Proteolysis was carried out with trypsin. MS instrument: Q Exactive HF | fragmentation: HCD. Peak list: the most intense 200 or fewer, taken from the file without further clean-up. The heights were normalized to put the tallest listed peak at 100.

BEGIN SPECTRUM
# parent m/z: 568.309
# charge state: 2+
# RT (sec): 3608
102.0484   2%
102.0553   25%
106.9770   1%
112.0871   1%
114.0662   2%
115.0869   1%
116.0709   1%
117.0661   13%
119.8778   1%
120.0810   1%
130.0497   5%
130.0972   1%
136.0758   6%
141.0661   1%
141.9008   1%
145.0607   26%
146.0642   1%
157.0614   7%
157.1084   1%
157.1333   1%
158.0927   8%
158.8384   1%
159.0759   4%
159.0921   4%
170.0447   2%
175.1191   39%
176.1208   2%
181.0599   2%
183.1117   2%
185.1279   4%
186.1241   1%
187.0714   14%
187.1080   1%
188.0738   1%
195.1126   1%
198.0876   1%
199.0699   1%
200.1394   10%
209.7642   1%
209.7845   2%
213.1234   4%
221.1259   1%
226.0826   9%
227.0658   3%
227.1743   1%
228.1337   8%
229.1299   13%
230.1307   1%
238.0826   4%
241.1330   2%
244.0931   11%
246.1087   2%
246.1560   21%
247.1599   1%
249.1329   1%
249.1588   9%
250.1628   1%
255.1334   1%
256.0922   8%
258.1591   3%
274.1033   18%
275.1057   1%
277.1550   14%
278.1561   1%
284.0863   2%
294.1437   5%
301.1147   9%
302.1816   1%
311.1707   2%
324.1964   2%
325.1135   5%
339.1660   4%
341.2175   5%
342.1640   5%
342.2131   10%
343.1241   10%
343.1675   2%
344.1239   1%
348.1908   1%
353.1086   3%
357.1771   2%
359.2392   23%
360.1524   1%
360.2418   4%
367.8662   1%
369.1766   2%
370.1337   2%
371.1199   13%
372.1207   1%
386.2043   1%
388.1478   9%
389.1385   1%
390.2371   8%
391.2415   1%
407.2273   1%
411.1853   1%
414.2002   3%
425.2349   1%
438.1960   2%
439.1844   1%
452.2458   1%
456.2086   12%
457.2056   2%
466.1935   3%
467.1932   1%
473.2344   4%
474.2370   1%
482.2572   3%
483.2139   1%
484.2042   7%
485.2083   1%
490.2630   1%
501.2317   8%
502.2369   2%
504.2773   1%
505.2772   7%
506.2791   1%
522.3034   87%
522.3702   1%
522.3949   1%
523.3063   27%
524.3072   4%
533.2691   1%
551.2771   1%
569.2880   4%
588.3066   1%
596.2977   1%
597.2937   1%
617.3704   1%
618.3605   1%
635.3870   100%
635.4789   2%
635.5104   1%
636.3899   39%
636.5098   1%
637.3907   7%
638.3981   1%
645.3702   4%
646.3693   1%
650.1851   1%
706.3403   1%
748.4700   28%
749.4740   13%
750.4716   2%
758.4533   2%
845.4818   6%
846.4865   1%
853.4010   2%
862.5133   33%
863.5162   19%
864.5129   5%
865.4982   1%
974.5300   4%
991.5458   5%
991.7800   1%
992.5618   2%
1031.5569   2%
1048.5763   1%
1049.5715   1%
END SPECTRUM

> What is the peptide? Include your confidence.
SGENLLYLAR (99%)

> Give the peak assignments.
175.1191 = y1, 246.1560 = y2, 359.2392 = y3, 522.3034 = y4, 635.3870 = y5, 748.4700 = y6, 862.5133 = y7, 1048.5763 = y9, 145.0607 = b2, 274.1033 = b3, 388.1478 = b4, 501.2317 = b5, 157.1084 = y1-H2O, 158.0927 = y1-NH3, 229.1299 = y2-NH3, 342.2131 = y3-NH3, 505.2772 = y4-NH3, 618.3605 = y5-NH3, 845.4818 = y7-NH3, 974.5300 = y8-NH3, 1031.5569 = y9-NH3, 256.0922 = b3-H2O, 370.1337 = b4-H2O, 371.1199 = b4-NH3, 484.2042 = b5-NH3, 596.2977 = b6-H2O, 597.2937 = b6-NH3, 117.0661 = a2, 246.1087 = a3, 360.1524 = a4, 473.2344 = a5, 157.1333 = LA-CO internal, 159.0759 = GE-CO internal, 185.1279 = LA internal, 187.0714 = GE internal, 200.1394 = NL-CO internal, 226.0826 = EN-H2O internal, 227.1743 = LL internal, 228.1337 = NL internal, 244.0931 = EN internal, 249.1588 = LY-CO internal, 277.1550 = LY internal, 301.1147 = GEN internal, 339.1660 = ENL-H2O internal, 341.2175 = NLL internal, 348.1908 = YLA internal, 357.1771 = ENL internal, 390.2371 = LLY internal, 414.2002 = GENL internal, 102.0553 = immonium E, 112.0871 = immonium R-NH3, 136.0758 = immonium Y, 146.0642 = b2 13C, 176.1208 = y1 13C, 188.0738 = GE internal 13C, 230.1307 = y2-NH3 13C, 247.1599 = y2 13C, 250.1628 = LY-CO internal 13C, 275.1057 = b3 13C, 278.1561 = LY internal 13C, 360.2418 = y3 13C, 372.1207 = b4-NH3 13C, 391.2415 = LLY internal 13C, 474.2370 = a5 13C, 485.2083 = b5-NH3 13C, 502.2369 = b5 13C, 506.2791 = y4-NH3 13C, 523.3063 = y4 13C, 524.3072 = y4 13C2, 636.3899 = y5 13C, 637.3907 = y5 13C2, 638.3981 = y5 13C3, 749.4740 = y6 13C, 750.4716 = y6 13C2, 846.4865 = y7-NH3 13C, 863.5162 = y7 13C, 864.5129 = y7 13C2, 1049.5715 = y9 13C

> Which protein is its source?
Photosystem I reaction center subunit II (psaD, A0A6B9XSC4), residues 53 to 62.

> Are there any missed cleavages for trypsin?
Missed sites: 0.

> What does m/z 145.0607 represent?
The peak at m/z 145.0607 is assigned to b2, which represents the first 2 residues (SG), charge 1+.

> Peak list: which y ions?
y1, y2, y3, y4, y5, y6, y7 and y9.